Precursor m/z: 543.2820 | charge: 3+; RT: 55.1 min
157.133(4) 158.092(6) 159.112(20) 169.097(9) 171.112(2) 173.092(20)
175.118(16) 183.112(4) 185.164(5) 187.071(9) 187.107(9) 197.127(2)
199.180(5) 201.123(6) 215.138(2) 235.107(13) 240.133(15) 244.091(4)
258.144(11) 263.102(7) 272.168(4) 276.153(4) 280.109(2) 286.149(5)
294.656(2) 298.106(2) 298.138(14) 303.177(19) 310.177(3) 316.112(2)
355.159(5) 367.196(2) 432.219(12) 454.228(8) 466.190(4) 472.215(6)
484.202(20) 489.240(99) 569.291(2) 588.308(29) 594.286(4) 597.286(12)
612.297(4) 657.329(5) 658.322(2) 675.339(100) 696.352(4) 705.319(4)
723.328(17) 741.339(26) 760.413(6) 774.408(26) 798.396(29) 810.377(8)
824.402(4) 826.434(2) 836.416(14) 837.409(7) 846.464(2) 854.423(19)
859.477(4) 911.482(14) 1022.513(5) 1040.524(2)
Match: EKPAEGEIVSVGEGAR [very strong]
PTMs: none; Theoretical neutral mass: 1626.8213 Da; Precursor mass error: +1.8 ppm; Matched intensity: 74%; Cleavages seen: 10 of 15; Measured neutral mass: 1626.824 Da; Stretches of unproven order: E1-K2, P3-G6, G14-A15
Fragment annotation: y7 675.339, y5 489.240, y6 588.308, y8 774.408, b7 741.339, int. PAEGE 484.202, int. VS-28 159.112, y3 303.177, b8 854.423, b7-18 723.328, y1 175.118, b2-18 240.133, b8-18 836.416, b6-17^2 298.138, int. PAEGEI 597.286, y4 432.219, b2 258.144, int. VS 187.107, int. EG 187.071, b3-18^2 169.097, y1-17 158.092, y5-17 472.215, y7-18 657.329, b10-18 1022.513, y3-17 286.149, int. PAEG 355.159, int. GEG 244.091, b6 612.297, b6-18 594.286, int. EGE 316.112, b10 1040.524, y6^2 294.656

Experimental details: For digestion, trypsin was used. Mass spectrometer: Q Exactive.